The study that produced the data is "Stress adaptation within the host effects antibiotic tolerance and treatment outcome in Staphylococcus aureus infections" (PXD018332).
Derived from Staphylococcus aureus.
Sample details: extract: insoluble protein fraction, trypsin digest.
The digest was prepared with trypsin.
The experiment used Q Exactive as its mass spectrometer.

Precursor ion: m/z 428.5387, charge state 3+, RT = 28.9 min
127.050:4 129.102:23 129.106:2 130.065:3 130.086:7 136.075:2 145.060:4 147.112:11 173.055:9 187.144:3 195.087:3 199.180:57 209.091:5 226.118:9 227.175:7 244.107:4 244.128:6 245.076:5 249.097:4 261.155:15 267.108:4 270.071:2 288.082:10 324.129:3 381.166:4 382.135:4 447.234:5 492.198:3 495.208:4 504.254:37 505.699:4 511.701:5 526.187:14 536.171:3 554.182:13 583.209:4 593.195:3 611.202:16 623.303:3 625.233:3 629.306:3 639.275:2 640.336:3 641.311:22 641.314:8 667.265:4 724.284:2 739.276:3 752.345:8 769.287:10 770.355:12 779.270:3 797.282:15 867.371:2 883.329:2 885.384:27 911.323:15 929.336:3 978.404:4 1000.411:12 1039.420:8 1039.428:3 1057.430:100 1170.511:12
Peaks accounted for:
147.112,y1+ +K
261.155,y2+ +N
447.234,y3+ +W
504.254,y4+ +G
641.314,y5+ +H
770.355,y6+ +E
885.384,y7+ +D
1000.411,y8+ +D
1057.430,y9+ +G
1170.511,y10+ +I
227.175,b2+ +LI
129.102,y1-H2O+
130.086,y1-NH3+
244.128,y2-NH3+
752.345,y6-H2O+
867.371,y7-H2O+
492.198,y8-NH3++
1039.420,y9-H2O+
199.180,a2+
145.060,int. GD-CO
173.055,int. GD
195.087,int. HG
244.107,int. GW
245.076,int. DE
249.097,int. EH-H2O
267.108,int. EH
288.082,int. GDD
324.129,int. EHG
381.166,int. HGW
382.135,int. DEH
495.208,int. HGWN
Rank 1: LIGDDEHGWNK
Confidence: near certain
PTMs: none
Precursor mass error: +0.0 ppm
Matched intensity: 68%
Precursor neutral mass: 1282.594 Da